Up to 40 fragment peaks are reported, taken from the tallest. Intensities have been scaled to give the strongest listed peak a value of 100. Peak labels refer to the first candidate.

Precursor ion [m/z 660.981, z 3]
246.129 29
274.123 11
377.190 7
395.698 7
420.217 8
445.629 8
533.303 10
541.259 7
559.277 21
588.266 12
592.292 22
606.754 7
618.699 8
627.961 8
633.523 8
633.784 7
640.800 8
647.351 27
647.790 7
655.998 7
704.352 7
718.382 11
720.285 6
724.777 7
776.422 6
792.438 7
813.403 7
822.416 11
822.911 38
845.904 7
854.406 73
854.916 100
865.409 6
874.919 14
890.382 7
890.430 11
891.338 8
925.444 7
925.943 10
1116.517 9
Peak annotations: 420.217 (y4); 533.303 (y5 +L); 647.351 (y6 +N); 718.382 (y7 +A); 890.430 (y9 +DG); 1116.517 (y11 +PE); 854.406 (y16++); 627.961 (y17+++ +C[Propionamide]); 274.123 (b2 +VC[Propionamide]); 865.409 (b7); 845.904 (y16-NH3++); 246.129 (a2); 592.292 (int. PPHM[Oxidation]L); 854.916 (y16++ isotope)
Putative IDs:
1. VC[Propionamide]PPHM[Oxidation]LPEDGANLSSAR | probable, 90%
Modifications: propionamide on C2 and oxidation on M6
Formula: C82H133N25O28S2
Calculated monoisotopic mass: 1979.9193 Da
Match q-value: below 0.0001
Protein: Mitochondrial fission factor (MFF, Q9GZY8)
Position in protein: 208-225
Taxon: Homo sapiens
Order not shown by the fragments: P3-L7, P8-E9, D10-G11, S15-R18

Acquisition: Sample organism: Homo sapiens. Sample conditions: material: cerebral cortex; clinical group: chronic traumatic encephalopathy; extract: sarkosyl-insoluble fraction. Digestion of the proteins employed trypsin. Mass spectrometer used: timsTOF Pro.